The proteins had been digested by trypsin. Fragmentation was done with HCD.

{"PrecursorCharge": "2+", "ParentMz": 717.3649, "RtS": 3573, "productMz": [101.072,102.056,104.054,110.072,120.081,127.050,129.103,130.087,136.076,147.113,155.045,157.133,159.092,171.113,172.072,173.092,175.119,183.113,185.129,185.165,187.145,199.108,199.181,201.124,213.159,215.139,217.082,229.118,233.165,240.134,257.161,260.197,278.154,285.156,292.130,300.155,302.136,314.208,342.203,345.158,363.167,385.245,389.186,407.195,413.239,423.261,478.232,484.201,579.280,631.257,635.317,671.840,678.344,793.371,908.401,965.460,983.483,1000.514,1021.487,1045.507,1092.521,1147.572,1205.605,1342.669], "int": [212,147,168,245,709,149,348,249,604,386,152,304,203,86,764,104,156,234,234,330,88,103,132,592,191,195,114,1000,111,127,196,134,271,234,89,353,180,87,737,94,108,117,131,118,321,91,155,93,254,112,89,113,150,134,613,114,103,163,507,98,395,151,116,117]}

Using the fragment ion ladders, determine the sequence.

With m/z 717.3649 and charge 2+, the precursor has a neutral mass of 1432.715 Da.

The y series is read from the C-terminus and starts from water plus a proton (19.018):
y1 147.113: +128.095 = K
y2 278.154: +131.041 = M
y3 407.195: +129.041 = E
y4 478.232: +71.037 = A
y5 579.280: +101.048 = T
y6 678.344: +99.064 = V
y7 793.371: +115.027 = D
y8 908.401: +115.030 = D
y9 1021.487: +113.086 = L/I
y10 1092.521: +71.034 = A
y11 1205.605: +113.084 = L/I
Spacing between the final y ion and MH+: 228.12 = a gap that may be D + L/I, or E + V (this step gives no order)

The b ions, taken from the N-terminus, build up from a proton (1.007):
b2 229.118: +228.111 = a gap that may be D + L/I, or E + V, or M + P (this step gives no order)
b3 342.203: +113.085 = L/I
b4 413.239: +71.036 = A

The steps fix <228.111>LALDDVTAEMK, where a mass stands for residues that they leave open. Leu and Ile weigh the same, so both are written L.

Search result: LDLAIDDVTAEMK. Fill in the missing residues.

228.111: LD, 228.111 by calculation
Total: 1432.712 Da calculated, 1432.715 Da from the precursor.

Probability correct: 99%
Fragment matches: E immonium (102.056), M immonium (104.054), y1-H2O+ (129.103), y1-NH3+ (130.087), y1+ (147.113), LA-CO internal (157.133), TA internal (173.092), LA internal (185.129), a2+ (201.124), b2+ (229.118), y2+ (278.154), DLA internal (300.155), TAE internal (302.136), a3+ (314.208), b3+ (342.203), a4+ (385.245), y3-H2O+ (389.186), y3+ (407.195), b4+ (413.239), y4+ (478.232), y5+ (579.280), y6+ (678.344), y7+ (793.371), y8+ (908.401), y9+ (1021.487), y10+ (1092.521), y11+ (1205.605)